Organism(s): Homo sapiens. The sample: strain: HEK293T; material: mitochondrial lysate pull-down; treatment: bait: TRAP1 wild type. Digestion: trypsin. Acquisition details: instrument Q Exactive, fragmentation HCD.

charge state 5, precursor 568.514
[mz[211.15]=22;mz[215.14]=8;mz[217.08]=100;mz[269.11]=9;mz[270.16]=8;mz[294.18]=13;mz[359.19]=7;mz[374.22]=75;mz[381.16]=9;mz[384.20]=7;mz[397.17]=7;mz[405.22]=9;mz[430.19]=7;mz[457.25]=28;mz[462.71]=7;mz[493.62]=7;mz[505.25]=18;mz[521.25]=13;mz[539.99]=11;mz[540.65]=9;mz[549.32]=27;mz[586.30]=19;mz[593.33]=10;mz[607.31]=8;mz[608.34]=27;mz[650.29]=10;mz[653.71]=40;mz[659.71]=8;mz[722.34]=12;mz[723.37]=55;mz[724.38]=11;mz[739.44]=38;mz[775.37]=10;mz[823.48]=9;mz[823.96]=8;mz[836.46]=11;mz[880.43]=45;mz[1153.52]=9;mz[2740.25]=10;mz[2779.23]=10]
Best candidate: VTNVKVTLRLDTHPAMVTVLEM[Oxidation]GAAR
Est. probability: 0.55
Measured neutral mass: 2837.534 Da
Assignments:
- y4, 374.22
- y5, 521.25
- y6, 650.29
- b13++, 739.44
- b15++, 823.48
- b15+++, 549.32
- b18+++, 659.71
- y5-CH4SO, 457.25
- y6-CH4SO, 586.30